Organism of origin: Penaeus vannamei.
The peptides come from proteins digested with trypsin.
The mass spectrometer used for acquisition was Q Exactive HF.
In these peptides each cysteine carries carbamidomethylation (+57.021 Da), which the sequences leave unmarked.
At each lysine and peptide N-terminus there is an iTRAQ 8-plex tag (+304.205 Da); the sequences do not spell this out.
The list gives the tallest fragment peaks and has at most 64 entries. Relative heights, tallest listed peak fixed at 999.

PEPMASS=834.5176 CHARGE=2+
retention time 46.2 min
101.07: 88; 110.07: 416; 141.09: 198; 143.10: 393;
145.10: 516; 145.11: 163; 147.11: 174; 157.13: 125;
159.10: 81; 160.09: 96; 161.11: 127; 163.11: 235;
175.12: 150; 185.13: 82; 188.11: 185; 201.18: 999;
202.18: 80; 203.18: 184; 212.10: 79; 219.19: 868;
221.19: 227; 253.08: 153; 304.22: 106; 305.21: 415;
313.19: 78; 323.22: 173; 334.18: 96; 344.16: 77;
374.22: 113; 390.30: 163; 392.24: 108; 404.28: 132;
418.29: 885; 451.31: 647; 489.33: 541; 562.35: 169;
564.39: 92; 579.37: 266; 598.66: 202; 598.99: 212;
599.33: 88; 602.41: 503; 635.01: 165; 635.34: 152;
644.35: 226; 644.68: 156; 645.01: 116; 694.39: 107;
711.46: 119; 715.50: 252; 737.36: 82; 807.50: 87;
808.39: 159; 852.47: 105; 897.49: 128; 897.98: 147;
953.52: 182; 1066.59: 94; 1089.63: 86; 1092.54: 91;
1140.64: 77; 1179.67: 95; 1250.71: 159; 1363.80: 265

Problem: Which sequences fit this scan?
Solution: LALITSADQK, confident, 99%

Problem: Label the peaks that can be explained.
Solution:
- Imm-Q, 101.07
- whole tag, 305.21
- a1, 390.30
- b1, 418.29
- y1, 451.31
- b2, 489.33
- y2-NH3, 562.35
- y2, 579.37
- b3, 602.41
- y3, 694.39
- b4, 715.50
- y5, 852.47
- y6, 953.52
- y7, 1066.59
- b8, 1089.63
- y8, 1179.67
- y9, 1250.71

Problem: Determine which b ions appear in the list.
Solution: b1, b2, b3, b4 and b8.

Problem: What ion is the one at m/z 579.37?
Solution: The peak at m/z 579.37 is y2: the last 2 residues (QK), charge 1+.